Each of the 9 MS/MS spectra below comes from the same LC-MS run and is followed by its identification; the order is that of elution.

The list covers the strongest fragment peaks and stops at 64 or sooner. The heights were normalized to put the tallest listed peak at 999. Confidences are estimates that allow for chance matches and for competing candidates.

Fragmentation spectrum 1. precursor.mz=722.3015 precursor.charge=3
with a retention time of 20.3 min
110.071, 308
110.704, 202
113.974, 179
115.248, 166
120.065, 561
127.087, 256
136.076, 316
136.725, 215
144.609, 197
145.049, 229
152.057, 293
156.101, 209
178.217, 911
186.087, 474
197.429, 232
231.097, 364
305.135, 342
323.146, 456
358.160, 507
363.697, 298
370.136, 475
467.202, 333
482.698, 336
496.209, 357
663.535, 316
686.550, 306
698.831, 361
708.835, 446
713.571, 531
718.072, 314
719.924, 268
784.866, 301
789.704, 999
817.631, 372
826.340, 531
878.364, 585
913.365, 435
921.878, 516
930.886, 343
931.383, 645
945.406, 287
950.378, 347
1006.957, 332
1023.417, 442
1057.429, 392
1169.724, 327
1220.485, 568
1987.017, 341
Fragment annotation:
- y(1) +T, 120.065
- y(10), 945.406
- y(20)²⁺, 921.878
- b(2) +GQ, 186.087
- b(3) +H, 323.146
- b(5) +GS, 467.202
- b(9), 826.340
- b(10) +S, 913.365
- b(12) +SG, 1057.429
- b(13) +Y, 1220.485
- b(20)²⁺, 930.886
- b(22)²⁺ +GQ, 1023.417
- y(2)-NH3, 231.097
- b(3)-H2O, 305.135
- b(19)-H2O²⁺, 878.364
- b(21)-H2O²⁺, 950.378
- immonium H, 110.071
- immonium Y, 136.076
- b(20)²⁺ 13C, 931.383
Sequence: GQHGSGSSQSSGYGQHGSSSGQT 0.90

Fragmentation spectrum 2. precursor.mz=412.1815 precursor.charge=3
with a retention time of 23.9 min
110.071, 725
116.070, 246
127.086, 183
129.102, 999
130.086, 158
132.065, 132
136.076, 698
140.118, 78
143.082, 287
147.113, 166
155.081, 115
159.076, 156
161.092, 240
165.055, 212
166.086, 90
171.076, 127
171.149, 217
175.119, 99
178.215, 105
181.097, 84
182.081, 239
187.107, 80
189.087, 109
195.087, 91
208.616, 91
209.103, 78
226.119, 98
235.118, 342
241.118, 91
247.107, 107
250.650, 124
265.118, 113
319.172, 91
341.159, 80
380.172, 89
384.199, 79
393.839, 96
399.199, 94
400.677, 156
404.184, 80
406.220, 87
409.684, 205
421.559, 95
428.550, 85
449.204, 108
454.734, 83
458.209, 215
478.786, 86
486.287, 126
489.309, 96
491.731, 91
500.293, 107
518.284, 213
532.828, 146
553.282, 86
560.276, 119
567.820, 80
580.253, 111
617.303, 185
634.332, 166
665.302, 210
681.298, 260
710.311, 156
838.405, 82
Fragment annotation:
- y(1) +R, 175.119
- y(5), 580.253
- y(6) +T, 681.298
- y(7)²⁺ +H, 409.684
- y(8)²⁺ +P, 458.209
- b(2) +ST, 189.087
- y(6)-CH4SO, 617.303
- y(7)-H2O²⁺, 400.677
- y(8)-H2O²⁺, 449.204
- b(2)-H2O, 171.076
- a(2), 161.092
- immonium H, 110.071
Sequence: STMPHTSGM[+15.9949]NR 0.99

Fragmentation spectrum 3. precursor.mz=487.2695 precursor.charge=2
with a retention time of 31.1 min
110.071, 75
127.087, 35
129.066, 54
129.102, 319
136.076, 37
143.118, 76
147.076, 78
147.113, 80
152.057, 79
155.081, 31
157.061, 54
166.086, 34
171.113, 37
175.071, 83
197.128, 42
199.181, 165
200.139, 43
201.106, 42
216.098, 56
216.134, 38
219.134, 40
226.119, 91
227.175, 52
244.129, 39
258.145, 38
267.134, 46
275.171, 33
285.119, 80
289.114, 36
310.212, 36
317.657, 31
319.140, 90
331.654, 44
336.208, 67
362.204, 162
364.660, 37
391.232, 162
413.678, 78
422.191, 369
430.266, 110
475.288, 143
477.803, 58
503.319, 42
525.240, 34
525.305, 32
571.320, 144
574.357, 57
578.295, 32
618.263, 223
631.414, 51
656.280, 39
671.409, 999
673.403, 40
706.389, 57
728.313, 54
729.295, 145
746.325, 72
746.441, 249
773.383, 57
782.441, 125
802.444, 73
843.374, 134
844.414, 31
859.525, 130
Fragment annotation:
- y(1) +K, 147.113
- y(2) +Q, 275.171
- y(3) +S, 362.204
- y(4) +L, 475.288
- y(5) +V, 574.357
- y(6) +P, 671.409
- y(6)²⁺, 336.208
- b(2) +SS, 175.071
- y(1)-H2O, 129.102
- y(2)-NH3, 258.145
- y(7)-NH3, 782.441
- y(7)-H2O²⁺, 391.232
- b(2)-H2O, 157.061
- b(3)-H2O, 285.119
- a(2), 147.076
- PVL internal, 310.212
- PVLSQ internal, 525.305
Sequence: SSQPVLSQK 0.99
Probable second peptide in the scan: MPQGGGQHY/2 at m/z 487.71, with y(2) 319.140, y(6) 618.263, b(7) 656.280, y(7) 746.325, y(8) 843.374

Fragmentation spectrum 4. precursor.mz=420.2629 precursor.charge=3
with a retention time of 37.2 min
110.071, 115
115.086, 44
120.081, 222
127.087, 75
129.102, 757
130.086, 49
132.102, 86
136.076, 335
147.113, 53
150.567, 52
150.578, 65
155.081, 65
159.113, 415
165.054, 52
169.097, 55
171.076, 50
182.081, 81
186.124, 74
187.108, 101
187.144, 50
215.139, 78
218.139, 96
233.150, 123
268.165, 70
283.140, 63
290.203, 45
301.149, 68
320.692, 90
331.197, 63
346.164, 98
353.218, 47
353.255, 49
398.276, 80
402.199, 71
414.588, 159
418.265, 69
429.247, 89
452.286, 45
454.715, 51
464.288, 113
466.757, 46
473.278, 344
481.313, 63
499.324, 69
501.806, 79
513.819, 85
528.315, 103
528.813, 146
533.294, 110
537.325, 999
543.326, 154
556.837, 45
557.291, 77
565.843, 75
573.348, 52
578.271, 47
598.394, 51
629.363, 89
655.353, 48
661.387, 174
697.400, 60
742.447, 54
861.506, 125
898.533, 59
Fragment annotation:
- y(1) +L, 132.102
- y(2) +T, 233.150
- y(4) +GK, 418.265
- y(5) +D, 533.294
- y(6) +K, 661.387
- y(6)²⁺, 331.197
- y(8) +TV, 861.506
- y(11)²⁺ +GVI, 565.843
- b(2) +KG, 186.124
- b(4) +VI, 398.276
- b(5) +T, 499.324
- b(6) +V, 598.394
- b(9) +KDG, 898.533
- b(10)²⁺ +K, 513.819
- y(2)-H2O, 215.139
- y(7)-H2O, 742.447
- y(11)-H2O²⁺, 556.837
- b(2)-NH3, 169.097
- b(3)-NH3, 268.165
- b(5)-H2O, 481.313
- prec-NH3³⁺, 414.588
- KDG internal, 301.149
- DGKT internal, 402.199
- KDGK internal, 429.247
Sequence: KGVITVKDGKTL 0.99

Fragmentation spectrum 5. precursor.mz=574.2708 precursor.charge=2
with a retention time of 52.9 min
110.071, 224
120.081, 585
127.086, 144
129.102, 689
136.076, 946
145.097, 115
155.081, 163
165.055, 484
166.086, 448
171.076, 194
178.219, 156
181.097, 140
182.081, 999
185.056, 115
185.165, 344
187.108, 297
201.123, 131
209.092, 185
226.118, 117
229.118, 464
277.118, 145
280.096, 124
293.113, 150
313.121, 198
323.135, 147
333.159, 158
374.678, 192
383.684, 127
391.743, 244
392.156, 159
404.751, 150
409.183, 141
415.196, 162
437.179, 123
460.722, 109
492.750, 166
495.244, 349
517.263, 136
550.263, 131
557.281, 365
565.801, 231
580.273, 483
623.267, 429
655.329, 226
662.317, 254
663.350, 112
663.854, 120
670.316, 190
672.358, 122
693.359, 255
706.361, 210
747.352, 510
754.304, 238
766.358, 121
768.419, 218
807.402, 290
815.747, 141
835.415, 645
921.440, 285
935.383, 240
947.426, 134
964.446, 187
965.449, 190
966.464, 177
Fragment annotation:
- y(1) +Y, 182.081
- y(2) +M, 313.121
- y(7), 935.383
- b(6), 672.358
- b(7) +Y, 835.415
- b(8) +M, 966.464
- b(6)-NH3, 655.329
- a(2), 185.165
- immonium Y, 136.076
Sequence: VIKSEDYMY 0.98

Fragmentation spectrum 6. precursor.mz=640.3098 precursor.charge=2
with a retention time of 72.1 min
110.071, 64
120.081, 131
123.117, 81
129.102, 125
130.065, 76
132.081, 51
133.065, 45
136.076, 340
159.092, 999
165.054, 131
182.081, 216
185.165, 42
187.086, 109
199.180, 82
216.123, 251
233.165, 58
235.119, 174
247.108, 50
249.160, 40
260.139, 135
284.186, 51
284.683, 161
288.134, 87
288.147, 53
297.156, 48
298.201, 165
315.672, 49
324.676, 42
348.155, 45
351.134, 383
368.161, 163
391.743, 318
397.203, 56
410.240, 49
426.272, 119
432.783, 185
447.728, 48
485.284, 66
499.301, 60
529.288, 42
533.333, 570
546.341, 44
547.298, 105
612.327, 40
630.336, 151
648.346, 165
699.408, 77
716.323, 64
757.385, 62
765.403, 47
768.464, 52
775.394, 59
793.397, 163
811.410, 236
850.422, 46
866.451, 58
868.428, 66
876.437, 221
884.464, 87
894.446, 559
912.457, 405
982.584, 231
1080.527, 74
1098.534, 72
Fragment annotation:
- y(1) +Y, 182.081
- y(2) +W, 368.161
- b(2) +HP, 235.119
- b(5) +AQL, 547.298
- b(6) +T, 648.346
- b(6)²⁺, 324.676
- b(7) +Y, 811.410
- b(8) +T, 912.457
- b(9) +W, 1098.534
- b(3)-H2O, 288.147
- b(5)-H2O, 529.288
- b(6)-H2O, 630.336
- b(6)-H2O²⁺, 315.672
- b(7)-H2O, 793.397
- b(7)-H2O²⁺, 397.203
- b(8)-H2O, 894.446
- b(8)-H2O²⁺, 447.728
- b(9)-H2O, 1080.527
- a(8), 884.464
- TW-CO internal, 260.139
- TW internal, 288.134
- PAQ internal, 297.156
- PAQL internal, 410.240
- immonium H, 110.071
- immonium Y, 136.076
- immonium W, 159.092
Sequence: HPAQLTYTWY 0.99

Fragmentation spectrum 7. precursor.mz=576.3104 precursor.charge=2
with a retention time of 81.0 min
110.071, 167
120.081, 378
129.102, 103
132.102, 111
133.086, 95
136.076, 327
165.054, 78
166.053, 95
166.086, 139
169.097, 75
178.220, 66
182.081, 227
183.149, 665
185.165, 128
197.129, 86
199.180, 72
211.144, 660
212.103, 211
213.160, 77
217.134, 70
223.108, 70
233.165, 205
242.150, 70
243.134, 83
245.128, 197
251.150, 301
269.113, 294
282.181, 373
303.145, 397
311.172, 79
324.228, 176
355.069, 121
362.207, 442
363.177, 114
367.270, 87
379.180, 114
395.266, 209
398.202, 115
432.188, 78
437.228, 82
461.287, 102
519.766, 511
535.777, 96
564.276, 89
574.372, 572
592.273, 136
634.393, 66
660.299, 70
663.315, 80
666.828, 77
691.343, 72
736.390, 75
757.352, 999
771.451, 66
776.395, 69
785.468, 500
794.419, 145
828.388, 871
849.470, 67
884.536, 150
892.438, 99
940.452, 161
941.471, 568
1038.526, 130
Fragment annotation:
- y(1) +F, 166.086
- y(2) +H, 303.145
- y(3) +E, 432.188
- y(5) +DL, 660.299
- y(6) +P, 757.352
- y(6)²⁺, 379.180
- y(7) +A, 828.388
- y(8) +I, 941.471
- y(9) +P, 1038.526
- y(9)²⁺, 519.766
- b(2) +LP, 211.144
- b(3) +I, 324.228
- b(4) +A, 395.266
- b(8), 849.470
- a(2), 183.149
- a(4), 367.270
- AP internal, 169.097
- LE internal, 243.134
- PIA internal, 282.181
- PDLEH internal, 592.273
- immonium H, 110.071
- immonium F, 120.081
Sequence: LPIAPDLEHF 0.99
Probable second peptide in the scan: HLPLLPNVSY/2 at m/z 576.82, with y(1) 182.081, b(2) 251.150, y(2) 269.113, b(4) 461.287, b(5) 574.372, b(7) 785.468, b(8) 884.536

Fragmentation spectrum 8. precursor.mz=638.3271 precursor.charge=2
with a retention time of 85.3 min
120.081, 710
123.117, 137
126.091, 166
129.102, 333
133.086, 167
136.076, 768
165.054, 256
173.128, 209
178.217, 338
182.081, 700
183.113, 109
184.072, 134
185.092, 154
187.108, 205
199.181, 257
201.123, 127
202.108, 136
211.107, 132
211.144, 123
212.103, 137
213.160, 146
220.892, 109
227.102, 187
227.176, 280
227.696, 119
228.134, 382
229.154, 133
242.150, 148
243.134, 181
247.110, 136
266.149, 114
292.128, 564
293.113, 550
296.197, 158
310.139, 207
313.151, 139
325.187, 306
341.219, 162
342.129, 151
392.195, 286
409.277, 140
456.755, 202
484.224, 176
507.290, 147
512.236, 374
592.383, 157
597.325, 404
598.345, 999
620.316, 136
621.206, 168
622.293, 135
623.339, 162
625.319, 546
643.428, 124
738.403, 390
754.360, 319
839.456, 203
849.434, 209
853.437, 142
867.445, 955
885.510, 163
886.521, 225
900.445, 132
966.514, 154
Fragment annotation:
- y(1) +Y, 182.081
- y(2) +Q, 310.139
- b(2) +LP, 211.144
- b(5) +EDG, 512.236
- b(6) +L, 625.319
- b(7) +L, 738.403
- b(8) +E, 867.445
- b(9) +V, 966.514
- y(2)-H2O, 292.128
- y(2)-NH3, 293.113
- b(8)-H2O, 849.434
- a(6), 597.325
- a(8), 839.456
- PED internal, 342.129
- immonium Y, 136.076
Sequence: LPEDGLLEVQY 0.99

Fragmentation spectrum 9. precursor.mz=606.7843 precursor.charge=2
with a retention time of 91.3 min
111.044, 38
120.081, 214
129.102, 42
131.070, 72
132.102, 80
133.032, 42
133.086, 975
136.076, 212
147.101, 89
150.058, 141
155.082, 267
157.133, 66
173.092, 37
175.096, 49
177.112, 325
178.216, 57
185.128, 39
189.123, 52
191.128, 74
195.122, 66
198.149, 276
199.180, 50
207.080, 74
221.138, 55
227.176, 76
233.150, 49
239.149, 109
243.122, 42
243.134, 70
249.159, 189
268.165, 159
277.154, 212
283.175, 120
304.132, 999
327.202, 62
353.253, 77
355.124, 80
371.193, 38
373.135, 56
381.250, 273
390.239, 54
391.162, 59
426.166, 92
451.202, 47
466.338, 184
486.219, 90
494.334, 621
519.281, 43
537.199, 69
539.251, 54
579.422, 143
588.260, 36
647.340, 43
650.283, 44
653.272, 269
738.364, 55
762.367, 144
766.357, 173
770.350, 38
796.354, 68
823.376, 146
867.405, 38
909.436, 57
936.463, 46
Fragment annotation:
- y(1) +M, 150.058
- y(2) +G, 207.080
- y(3) +P, 304.132
- y(4) +F, 451.202
- b(2) +YL, 277.154
- b(3) +L, 390.239
- b(4) +E, 519.281
- b(5) +Q, 647.340
- b(6) +D, 762.367
- b(7) +F, 909.436
- a(2), 249.159
- EQD-H2O internal, 355.124
- LEQ internal, 371.193
- EQD internal, 373.135
- QDF internal, 391.162
- LEQD internal, 486.219
- immonium F, 120.081
- immonium Y, 136.076
Sequence: YLLEQDFPGM 0.99

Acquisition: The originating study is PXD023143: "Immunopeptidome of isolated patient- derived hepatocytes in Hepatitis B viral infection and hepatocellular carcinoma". organism=Homo sapiens. Sample details: extract: HLA-I bound peptides (immunoprecipitation). Prep note: protease digestion skipped. The fragmentation method was HCD, and the measurements were made on Orbitrap Fusion Lumos.